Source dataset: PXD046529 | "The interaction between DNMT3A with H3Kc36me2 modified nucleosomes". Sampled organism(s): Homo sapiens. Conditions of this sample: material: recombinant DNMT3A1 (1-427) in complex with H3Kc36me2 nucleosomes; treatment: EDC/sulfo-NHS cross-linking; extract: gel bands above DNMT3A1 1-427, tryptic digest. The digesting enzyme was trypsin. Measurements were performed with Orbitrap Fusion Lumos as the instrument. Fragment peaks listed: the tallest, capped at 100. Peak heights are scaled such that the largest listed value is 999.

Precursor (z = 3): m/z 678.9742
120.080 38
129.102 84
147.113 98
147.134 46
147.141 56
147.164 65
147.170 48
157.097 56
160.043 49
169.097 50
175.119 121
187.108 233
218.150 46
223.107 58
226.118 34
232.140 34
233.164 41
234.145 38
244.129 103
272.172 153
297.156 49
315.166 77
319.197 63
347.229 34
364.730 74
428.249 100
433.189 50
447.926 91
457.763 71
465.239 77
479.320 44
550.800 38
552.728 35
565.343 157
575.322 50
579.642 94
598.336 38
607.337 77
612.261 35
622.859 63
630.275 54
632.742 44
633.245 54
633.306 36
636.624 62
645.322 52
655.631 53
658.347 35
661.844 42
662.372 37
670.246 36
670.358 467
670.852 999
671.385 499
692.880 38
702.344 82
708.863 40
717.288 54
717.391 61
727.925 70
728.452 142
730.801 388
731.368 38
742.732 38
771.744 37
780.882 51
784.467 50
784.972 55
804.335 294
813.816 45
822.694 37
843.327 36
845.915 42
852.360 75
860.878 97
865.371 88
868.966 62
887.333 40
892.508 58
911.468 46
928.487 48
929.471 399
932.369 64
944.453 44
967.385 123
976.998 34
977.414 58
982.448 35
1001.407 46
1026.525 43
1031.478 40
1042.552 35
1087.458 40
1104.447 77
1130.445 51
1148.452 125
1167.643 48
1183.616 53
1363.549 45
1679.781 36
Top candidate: AGK[Carboxymethyl]LFPVC[Carbamidomethyl]HDSDESDTAK
Chance of being right: 0.75
Measured neutral mass: 2033.901 Da
Peak labels: 120.080 = F immonium, 129.102 = y1-H2O+, 147.113 = y1+, 218.150 = y2+, 297.156 = b3-H2O+, 315.166 = b3+, 319.197 = y3+, 428.249 = b4+, 552.728 = y10++, 575.322 = b5+, 632.742 = y11++, 633.245 = y11++ 13C, 730.801 = y13++, 804.335 = y14++, 852.360 = y8+, 860.878 = y15++, 967.385 = y9+, 982.448 = y17++, 1104.447 = y10+, 1363.549 = y12+